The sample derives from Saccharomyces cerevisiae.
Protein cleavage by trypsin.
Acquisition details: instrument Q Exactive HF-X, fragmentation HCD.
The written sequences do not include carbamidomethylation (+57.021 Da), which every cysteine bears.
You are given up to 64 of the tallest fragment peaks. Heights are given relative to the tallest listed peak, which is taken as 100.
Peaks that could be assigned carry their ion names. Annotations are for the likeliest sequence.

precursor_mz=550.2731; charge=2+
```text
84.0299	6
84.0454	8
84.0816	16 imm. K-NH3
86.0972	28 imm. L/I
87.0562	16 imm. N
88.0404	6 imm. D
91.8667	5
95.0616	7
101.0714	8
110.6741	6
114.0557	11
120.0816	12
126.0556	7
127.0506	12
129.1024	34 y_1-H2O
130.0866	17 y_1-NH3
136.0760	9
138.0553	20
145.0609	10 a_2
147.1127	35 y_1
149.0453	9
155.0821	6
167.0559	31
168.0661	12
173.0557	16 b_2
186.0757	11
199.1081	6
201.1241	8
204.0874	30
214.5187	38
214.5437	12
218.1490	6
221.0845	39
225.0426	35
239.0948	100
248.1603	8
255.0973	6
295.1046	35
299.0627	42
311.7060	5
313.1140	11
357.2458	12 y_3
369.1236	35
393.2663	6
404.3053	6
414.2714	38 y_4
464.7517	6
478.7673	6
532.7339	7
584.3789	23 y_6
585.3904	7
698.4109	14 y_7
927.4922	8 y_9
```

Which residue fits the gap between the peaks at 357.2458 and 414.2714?
The gap comes to 57.0256. The residue that fits is glycine (G), residue mass 57.0215.

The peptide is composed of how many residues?
Peptide length = 11 residues.

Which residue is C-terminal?
Lysine, K.

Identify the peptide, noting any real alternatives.
GDNDNGLGPLK
Probability: 0.99
Lower-ranked matches: none in contention

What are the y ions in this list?
y1, y3, y4, y6, y7 and y9.

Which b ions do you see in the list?
b2.

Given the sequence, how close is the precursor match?
Calc. m/z 550.2726, error +1.0 ppm.